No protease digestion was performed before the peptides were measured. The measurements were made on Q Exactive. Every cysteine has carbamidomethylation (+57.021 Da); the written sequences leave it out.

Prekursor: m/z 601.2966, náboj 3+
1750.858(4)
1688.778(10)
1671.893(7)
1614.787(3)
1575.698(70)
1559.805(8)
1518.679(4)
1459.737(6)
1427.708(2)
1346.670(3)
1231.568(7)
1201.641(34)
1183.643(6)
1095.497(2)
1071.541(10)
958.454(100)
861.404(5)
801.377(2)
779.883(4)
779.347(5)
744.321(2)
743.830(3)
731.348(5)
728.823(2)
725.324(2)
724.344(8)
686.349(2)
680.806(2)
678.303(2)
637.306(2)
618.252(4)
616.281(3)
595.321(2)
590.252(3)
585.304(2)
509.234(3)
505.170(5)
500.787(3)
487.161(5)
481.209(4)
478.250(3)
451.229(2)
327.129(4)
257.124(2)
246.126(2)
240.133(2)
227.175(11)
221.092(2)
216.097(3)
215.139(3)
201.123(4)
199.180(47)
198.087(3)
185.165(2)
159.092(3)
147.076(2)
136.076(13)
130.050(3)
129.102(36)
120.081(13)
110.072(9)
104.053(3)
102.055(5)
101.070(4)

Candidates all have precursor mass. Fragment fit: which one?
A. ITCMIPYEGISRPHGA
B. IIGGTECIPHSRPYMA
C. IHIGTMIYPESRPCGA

Choice B, IIGGTECIPHSRPYMA.

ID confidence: 99%
Peak annotations:
* 958.45 = y8
* 1575.70 = y14
* 199.18 = a2
* 136.08 = immonium Y
* 227.18 = b2
* 1071.54 = y9
* 1688.78 = y15
* 110.07 = immonium H
* 724.34 = y6
* 1231.57 = y10
* 102.06 = immonium E
* 861.40 = y7
* 779.35 = y14-18^2
* 731.35 = b7
* 1518.68 = y13
* 481.21 = y4
* 216.10 = internal GGT
* 104.05 = immonium M
* 616.28 = y10^2
* 198.09 = internal GGT-18
* 478.25 = internal PHSR
* 637.31 = y5
* 221.09 = y2
* 680.81 = y11^2